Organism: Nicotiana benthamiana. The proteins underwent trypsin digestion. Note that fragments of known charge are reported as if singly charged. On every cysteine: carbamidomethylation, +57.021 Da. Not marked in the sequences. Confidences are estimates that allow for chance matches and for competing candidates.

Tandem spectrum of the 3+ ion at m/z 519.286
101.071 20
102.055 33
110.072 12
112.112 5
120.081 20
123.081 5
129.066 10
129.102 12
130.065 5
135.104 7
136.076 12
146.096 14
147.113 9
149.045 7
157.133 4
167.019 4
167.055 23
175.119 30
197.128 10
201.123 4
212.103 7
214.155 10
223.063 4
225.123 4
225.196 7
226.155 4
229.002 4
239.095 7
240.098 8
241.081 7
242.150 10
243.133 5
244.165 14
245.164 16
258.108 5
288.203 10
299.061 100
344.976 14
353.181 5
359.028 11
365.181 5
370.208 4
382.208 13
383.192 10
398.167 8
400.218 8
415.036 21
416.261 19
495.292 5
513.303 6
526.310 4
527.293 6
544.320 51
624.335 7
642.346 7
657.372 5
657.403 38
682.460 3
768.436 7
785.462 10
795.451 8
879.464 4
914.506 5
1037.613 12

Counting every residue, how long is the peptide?
The peptide is 13 residues long.

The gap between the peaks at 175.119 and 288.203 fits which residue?
Gap 113.084: leucine or isoleucine (L/I), residue mass 113.084.

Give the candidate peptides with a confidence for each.
QISALEEQLQQIR
Reliability: near certain

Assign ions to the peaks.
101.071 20 a(1)
102.055 33 imm. E
110.072 12 ?
112.112 5 ?
120.081 20 ?
123.081 5 ?
129.066 10 ?
129.102 12 ?
130.065 5 ?
135.104 7 ?
136.076 12 ?
146.096 14 ?
147.113 9 ?
149.045 7 ?
157.133 4 ?
167.019 4 ?
167.055 23 ?
175.119 30 y(1)
197.128 10 ?
201.123 4 ?
212.103 7 ?
214.155 10 a(2)
223.063 4 ?
225.123 4 b(2)-NH3
225.196 7 ?
226.155 4 ?
229.002 4 ?
239.095 7 ?
240.098 8 ?
241.081 7 ?
242.150 10 b(2)
243.133 5 ?
244.165 14 ?
245.164 16 ?
258.108 5 ?
288.203 10 y(2)
299.061 100 ?
344.976 14 ?
353.181 5 ?
359.028 11 ?
365.181 5 ?
370.208 4 QLQ internal
382.208 13 b(4)-H2O
383.192 10 b(4)-NH3
398.167 8 ?
400.218 8 b(4)
415.036 21 ?
416.261 19 y(3)
495.292 5 b(5)-H2O
513.303 6 b(5)
526.310 4 y(4)-H2O
527.293 6 y(4)-NH3
544.320 51 y(4)
624.335 7 b(6)-H2O
642.346 7 b(6)
657.372 5 ?
657.403 38 y(5)
682.460 3 ?
768.436 7 y(6)-NH3
785.462 10 y(6)
795.451 8 ?
879.464 4 ?
914.506 5 y(7)
1037.613 12 ?